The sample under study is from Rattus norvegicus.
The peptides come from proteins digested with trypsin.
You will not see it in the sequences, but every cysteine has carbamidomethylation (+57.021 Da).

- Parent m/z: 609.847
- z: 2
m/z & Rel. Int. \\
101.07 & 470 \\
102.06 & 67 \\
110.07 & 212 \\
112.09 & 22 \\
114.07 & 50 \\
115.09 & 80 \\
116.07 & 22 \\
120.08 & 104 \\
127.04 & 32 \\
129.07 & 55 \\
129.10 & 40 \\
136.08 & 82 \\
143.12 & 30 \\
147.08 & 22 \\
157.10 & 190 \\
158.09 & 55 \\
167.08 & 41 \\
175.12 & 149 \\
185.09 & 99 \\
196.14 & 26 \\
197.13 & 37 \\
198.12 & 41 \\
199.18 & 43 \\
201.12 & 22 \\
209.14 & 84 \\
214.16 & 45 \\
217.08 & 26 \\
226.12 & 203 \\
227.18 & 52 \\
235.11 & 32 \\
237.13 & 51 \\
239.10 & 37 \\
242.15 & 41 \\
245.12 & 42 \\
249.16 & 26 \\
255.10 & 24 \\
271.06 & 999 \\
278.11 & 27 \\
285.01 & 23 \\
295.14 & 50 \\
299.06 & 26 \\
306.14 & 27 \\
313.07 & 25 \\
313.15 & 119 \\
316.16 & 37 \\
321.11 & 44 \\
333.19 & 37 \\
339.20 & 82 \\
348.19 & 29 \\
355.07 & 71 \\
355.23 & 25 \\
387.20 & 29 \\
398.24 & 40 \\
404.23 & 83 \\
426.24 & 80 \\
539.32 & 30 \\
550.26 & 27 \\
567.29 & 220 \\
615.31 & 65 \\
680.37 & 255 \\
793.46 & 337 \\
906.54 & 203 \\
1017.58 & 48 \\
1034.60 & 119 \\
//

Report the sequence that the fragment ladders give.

The neutral mass of the precursor (m/z 609.847, 2+) is 1217.679 Da.

Series: y; read from: C-terminus; start: water plus a proton (19.018):
y1 175.12: +156.10 = R
y3 333.19: +158.07 = tentatively A + S, or G + T, order unknown
y4 404.23: +71.04 = A
y5 567.29: +163.06 = Y
y6 680.37: +113.08 = L/I
y7 793.46: +113.09 = L/I
y8 906.54: +113.08 = L/I
y9 1034.60: +128.06 = Q
From: last y ion; to: whole peptide (MH+); difference: 184.09 = tentatively P + S, order unknown

Stepping through the b ions from the N-terminus, beginning from a proton (1.007):
b2 185.09: +184.08 = tentatively P + S, order unknown
b3 313.15: +128.06 = Q
b4 426.24: +113.09 = L/I
b5 539.32: +113.08 = L/I

These steps get as far as <gap 184.08>QLLLYA<gap 158.07>R, leaving the gaps open. Read L as L or I.

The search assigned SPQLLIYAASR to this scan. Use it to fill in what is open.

184.08 = SP (calculated 184.085)
158.07 = AS (calculated 158.069)
Peptide mass: 1217.677 Da (calculated).

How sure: confident
Marked peaks: y1 at 175.12; y3 at 333.19; y4 at 404.23; y5 at 567.29; y6 at 680.37; y7 at 793.46; y8 at 906.54; y9 at 1034.60; b2 at 185.09; b3 at 313.15; b4 at 426.24; b5 at 539.32; y1-NH3 at 158.09; y2-NH3 at 245.12; y3-NH3 at 316.16; y4-NH3 at 387.20; y5-NH3 at 550.26; y9-NH3 at 1017.58; b2-H2O at 167.08; b3-H2O at 295.14; a2 at 157.10; a4 at 398.24; int. PQ-CO at 198.12; int. LL-CO at 199.18; int. QL-CO at 214.16; int. PQ at 226.12; int. LL at 227.18; int. YA at 235.11; int. QL at 242.15; int. YAA at 306.14; int. PQL at 339.20; int. IYA at 348.19; int. QLL at 355.23; Q immonium at 101.07; R-NH3 immonium at 112.09; Y immonium at 136.08